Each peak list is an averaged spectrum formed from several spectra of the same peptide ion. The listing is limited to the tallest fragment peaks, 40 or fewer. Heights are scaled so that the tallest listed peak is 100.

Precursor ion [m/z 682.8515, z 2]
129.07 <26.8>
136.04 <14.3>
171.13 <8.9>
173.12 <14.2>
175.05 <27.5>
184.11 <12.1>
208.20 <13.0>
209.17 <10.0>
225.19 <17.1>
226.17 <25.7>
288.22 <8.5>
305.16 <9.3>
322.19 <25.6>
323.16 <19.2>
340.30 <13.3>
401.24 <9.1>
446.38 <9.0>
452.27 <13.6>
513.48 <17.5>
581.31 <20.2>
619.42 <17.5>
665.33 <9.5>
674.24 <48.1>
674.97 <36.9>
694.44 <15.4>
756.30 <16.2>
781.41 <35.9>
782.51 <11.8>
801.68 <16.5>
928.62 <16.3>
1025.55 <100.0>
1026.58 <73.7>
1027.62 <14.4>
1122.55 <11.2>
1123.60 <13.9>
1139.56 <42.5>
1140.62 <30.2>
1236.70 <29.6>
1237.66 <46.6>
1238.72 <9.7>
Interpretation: KPNPFSIEYNR (99%)
Mods: none
Calculated monoisotopic mass: 1363.6884 Da
Explained intensity: 64%
Bond coverage: 9 of 10
Order taken from the database: Y9-N10
Fragment ions:
- 175.05: y1
- 452.27: y3
- 581.31: y4
- 694.44: y5
- 781.41: y6
- 928.62: y7
- 1025.55: y8
- 513.48: y8²⁺
- 1139.56: y9
- 1236.70: y10
- 226.17: b2
- 340.30: b3
- 1122.55: y9-NH3
- 208.20: b2-H2O
- 322.19: b3-H2O
- 674.24: precursor-H2O²⁺
- 136.04: imm Y
- 782.51: y6 M+1
- 1026.58: y8 M+1
- 1140.62: y9 M+1

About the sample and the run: Source organism: Zea mays. Fragmentation by HCD. Expect fragment mass errors of up to 0.5 m/z.